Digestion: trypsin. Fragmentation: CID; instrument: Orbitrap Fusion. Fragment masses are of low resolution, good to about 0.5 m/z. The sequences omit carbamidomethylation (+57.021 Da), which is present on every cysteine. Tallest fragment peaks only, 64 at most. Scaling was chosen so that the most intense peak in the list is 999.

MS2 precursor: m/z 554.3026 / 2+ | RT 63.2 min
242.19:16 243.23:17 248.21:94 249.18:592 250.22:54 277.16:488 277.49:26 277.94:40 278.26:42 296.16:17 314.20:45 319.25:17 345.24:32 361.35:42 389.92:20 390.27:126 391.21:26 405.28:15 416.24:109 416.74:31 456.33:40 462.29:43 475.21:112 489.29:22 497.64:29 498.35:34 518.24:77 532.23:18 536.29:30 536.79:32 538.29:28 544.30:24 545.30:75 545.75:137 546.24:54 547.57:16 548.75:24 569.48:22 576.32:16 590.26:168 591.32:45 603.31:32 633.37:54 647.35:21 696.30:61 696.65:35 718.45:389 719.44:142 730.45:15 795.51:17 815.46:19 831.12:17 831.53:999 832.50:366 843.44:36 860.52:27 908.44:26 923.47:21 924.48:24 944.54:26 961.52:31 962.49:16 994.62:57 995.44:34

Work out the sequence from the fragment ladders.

Precursor m/z 554.3026, charge 2+, neutral mass 1106.591 Da.

y ions, from the C-terminus, starting at water plus a proton (19.018):
y2 248.21: +229.19 = a gap that may be D + N, or K/Q + T (this step gives no order)
y3 361.35: +113.14 = L/I
y4 475.21: +113.86 = N
y5 590.26: +115.05 = D
y6 718.45: +128.19 = K/Q
y7 831.53: +113.08 = L/I
y8 994.62: +163.09 = Y
Intact peptide (MH+) less the final y ion: 112.98 = L/I

b ions in order from the N-terminus, measured from a proton (1.007):
b2 277.16: +276.15 = a gap that may be E + F, or E + M(+15.99), or L/I + Y (this step gives no order)
b3 390.27: +113.11 = L/I
b5 633.37: +243.10 = a gap that may be D + K/Q, or E + N, or G + W, or R + S (this step gives no order)
b7 860.52: +227.15 = a gap that may be A + R, or K/Q + V, or L/I + N (this step gives no order)
b8 961.52: +101.00 = T
Step from the last b ion to MH+ less water: 128.07 = K/Q

The matched peptide is LYLQDNLTK, calculated mass 1106.597 Da. The ladders do not distinguish L from I or K from Q.

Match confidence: confident, 99%
Explained peaks: y7 at 831.53 | a2 at 249.18 | b2 at 277.16 | y6 at 718.45 | y7 M+1 at 832.50 | y5 at 590.26 | y6 M+1 at 719.44 | b3 at 390.27 | y4 at 475.21 | y7++ at 416.24 | y2 at 248.21 | prec-H2O++ at 545.30 | y8 at 994.62 | b5 at 633.37 | y5 M+1 at 591.32 | y3 at 361.35 | b7-NH3 at 843.44 | y8 M+1 at 995.44 | b8 at 961.52 | b7 at 860.52 | b8-NH3 at 944.54 | b3 M+1 at 391.21 | b8 M+1 at 962.49